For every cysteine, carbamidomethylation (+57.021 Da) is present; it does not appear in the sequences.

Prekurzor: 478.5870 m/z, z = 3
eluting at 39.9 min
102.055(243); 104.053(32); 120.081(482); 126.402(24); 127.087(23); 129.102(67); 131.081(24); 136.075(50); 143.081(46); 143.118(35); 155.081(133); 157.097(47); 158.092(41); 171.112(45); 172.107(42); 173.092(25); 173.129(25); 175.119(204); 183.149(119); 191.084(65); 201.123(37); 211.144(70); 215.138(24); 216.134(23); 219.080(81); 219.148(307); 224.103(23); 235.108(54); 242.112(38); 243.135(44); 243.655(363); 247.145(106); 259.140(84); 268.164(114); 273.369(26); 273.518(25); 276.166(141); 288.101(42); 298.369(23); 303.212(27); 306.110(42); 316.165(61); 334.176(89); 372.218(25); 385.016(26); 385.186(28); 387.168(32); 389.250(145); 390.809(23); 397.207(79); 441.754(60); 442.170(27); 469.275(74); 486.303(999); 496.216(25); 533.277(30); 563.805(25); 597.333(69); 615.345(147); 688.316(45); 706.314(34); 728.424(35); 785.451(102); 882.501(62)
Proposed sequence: VFSMSPGLEPLTR
Match probability: 0.99
Competing matches: none found
Modifications: none
Elemental formula: C64H104N16O19S
Calculated monoisotopic mass: 1432.7384 Da
Error: +0.5 ppm
Cleavages seen: 10 of 12
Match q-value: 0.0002
Observed mass: 1432.739 Da
Peak assignments:
102.055(243) imm E; 104.053(32) imm M; 120.081(482) imm F; 126.402(24) ?; 127.087(23) int. PG-28; 129.102(67) ?; 131.081(24) ?; 136.075(50) ?; 143.081(46) ?; 143.118(35) int. GL-28; 155.081(133) int. PG; 157.097(47) ?; 158.092(41) y1-17; 171.112(45) int. GL; 172.107(42) ?; 173.092(25) ?; 173.129(25) ?; 175.119(204) y1; 183.149(119) int. PL-28; 191.084(65) int. SM-28; 201.123(37) ?; 211.144(70) int. PL; 215.138(24) int. LT; 216.134(23) ?; 219.080(81) int. SM; 219.148(307) a2; 224.103(23) int. SPG-18; 235.108(54) int. FS; 242.112(38) int. SPG; 243.135(44) int. LE; 243.655(363) y4(2+); 247.145(106) b2; 259.140(84) y2-17; 268.164(114) int. PGL; 273.369(26) ?; 273.518(25) ?; 276.166(141) y2; 288.101(42) int. SMS-18; 298.369(23) ?; 303.212(27) ?; 306.110(42) int. SMS; 316.165(61) b3-18; 334.176(89) b3; 372.218(25) ?; 385.016(26) ?; 385.186(28) ?; 387.168(32) ?; 389.250(145) y3; 390.809(23) ?; 397.207(79) int. PGLE; 441.754(60) y8(2+); 442.170(27) ?; 469.275(74) y4-17; 486.303(999) y4; 496.216(25) ?; 533.277(30) ?; 563.805(25) ?; 597.333(69) y5-18; 615.345(147) y5; 688.316(45) b7-18; 706.314(34) ?; 728.424(35) y6; 785.451(102) y7; 882.501(62) y8

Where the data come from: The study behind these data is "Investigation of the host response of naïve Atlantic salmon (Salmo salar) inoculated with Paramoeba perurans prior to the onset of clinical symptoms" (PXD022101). Organism of origin: Salmo salar. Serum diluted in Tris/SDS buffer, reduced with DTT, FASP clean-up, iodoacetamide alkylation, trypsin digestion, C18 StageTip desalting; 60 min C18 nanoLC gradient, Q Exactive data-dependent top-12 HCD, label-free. Sample conditions: material: blood serum. Protease for the digest: trypsin. Acquisition: HCD on Q Exactive.